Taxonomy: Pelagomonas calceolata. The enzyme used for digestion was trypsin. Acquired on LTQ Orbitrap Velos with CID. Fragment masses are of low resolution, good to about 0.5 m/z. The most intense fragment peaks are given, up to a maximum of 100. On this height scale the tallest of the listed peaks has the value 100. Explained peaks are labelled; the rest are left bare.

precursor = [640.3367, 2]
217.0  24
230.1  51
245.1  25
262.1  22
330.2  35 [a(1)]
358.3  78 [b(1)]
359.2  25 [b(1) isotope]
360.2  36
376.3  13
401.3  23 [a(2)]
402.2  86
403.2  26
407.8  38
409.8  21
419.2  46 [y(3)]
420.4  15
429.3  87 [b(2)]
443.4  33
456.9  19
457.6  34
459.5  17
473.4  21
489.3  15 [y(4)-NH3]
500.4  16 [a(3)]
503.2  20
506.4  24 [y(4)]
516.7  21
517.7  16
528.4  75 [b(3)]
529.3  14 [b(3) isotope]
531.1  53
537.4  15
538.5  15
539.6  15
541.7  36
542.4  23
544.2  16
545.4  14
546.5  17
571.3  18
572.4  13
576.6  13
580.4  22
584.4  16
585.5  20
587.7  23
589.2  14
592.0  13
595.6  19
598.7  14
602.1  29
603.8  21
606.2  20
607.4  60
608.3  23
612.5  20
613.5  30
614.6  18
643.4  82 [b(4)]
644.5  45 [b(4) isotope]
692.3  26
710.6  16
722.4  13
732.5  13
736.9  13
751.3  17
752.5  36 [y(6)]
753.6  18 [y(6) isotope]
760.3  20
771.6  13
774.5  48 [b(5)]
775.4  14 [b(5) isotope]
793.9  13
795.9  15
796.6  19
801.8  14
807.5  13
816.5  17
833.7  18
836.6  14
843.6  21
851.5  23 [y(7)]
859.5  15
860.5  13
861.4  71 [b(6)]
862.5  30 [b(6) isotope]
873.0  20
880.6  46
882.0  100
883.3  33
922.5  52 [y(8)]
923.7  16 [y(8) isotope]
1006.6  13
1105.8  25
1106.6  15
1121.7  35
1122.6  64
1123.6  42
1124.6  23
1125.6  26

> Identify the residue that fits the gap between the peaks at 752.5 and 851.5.
They sit 99.0 apart, and that matches valine (V) (residue mass 99.1).

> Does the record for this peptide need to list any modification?
Yes. Mods: a TMT 6/10/11-plex tag on the N-terminus.

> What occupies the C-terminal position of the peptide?
R, that is, arginine.

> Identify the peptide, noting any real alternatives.
[+229.1629]-QAVDMSPFR, high, 99%

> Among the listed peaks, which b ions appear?
b1, b2, b3, b4, b5 and b6.